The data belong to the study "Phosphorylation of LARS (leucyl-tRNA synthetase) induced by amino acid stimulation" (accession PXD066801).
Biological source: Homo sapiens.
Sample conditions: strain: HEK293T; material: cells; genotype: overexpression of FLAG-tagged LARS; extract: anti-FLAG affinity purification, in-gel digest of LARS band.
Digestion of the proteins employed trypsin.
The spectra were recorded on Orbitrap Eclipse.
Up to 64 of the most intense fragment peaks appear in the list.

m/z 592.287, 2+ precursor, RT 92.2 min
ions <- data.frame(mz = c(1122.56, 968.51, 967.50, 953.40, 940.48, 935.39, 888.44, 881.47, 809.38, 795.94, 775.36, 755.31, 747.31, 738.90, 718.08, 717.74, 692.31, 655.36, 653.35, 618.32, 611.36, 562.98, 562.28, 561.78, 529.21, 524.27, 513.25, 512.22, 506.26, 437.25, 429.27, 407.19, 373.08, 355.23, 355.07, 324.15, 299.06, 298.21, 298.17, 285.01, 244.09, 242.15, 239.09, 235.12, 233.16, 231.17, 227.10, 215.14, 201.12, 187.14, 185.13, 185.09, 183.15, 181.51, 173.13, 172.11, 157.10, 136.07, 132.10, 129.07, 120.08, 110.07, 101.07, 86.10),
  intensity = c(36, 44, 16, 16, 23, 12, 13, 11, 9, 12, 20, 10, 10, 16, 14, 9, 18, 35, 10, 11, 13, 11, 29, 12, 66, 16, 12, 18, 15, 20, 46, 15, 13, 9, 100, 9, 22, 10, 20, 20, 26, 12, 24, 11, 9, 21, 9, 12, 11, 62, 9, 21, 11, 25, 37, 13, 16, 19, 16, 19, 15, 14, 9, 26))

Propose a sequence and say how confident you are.
#1 GADPGMPEPTVL (almost certain)

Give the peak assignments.
86.10 Imm-L/I; 101.07 a2; 129.07 b2; 132.10 y1; 231.17 y2; 244.09 b3; 298.17 internal-PTV; 324.15 internal-PEP; 429.27 y4; 512.22 internal-PGMPE; 524.27 internal-PEPTV; 529.21 b6; 655.36 y6; 755.31 b8; 935.39 b10-H2O; 940.48 y9; 953.40 b10

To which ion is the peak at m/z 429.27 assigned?
m/z 429.27 is assigned as y4, that is, the last 4 residues (PTVL), charge 1+.

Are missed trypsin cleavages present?
Zero missed sites.

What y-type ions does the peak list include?
y1, y2, y4, y6 and y9.